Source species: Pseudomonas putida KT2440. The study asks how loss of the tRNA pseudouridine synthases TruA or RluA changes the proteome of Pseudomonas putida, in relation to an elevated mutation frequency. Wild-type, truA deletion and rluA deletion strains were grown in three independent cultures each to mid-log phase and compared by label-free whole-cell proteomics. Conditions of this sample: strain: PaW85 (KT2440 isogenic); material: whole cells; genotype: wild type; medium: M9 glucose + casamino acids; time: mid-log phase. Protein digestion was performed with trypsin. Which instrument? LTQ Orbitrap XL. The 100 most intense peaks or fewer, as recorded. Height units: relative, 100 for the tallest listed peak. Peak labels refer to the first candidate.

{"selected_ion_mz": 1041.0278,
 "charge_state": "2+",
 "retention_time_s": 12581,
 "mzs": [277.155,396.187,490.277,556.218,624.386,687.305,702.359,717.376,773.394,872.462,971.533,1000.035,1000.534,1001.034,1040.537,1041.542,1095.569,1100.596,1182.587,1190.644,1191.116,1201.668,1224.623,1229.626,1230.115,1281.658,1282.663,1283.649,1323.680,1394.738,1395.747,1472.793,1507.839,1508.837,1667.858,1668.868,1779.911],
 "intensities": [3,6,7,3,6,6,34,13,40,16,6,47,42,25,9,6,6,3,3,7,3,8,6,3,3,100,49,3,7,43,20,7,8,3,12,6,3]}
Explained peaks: 490.277 (y4); 702.359 (y6); 773.394 (y7); 872.462 (y8); 971.533 (y9); 1224.623 (y12); 1281.658 (y13); 1394.738 (y14); 1507.839 (y15); 1667.858 (y16); 687.305 (b6); 396.187 (b4-H2O); 556.218 (b5-H2O); 1282.663 (y13 isotope); 1395.747 (y14 isotope); 1508.837 (y15 isotope); 1668.868 (y16 isotope)
Candidate: EGVQC(cam)LIGN(-nh3)GVVVAPDALMR [70%]
Observed mass: 2080.041 Da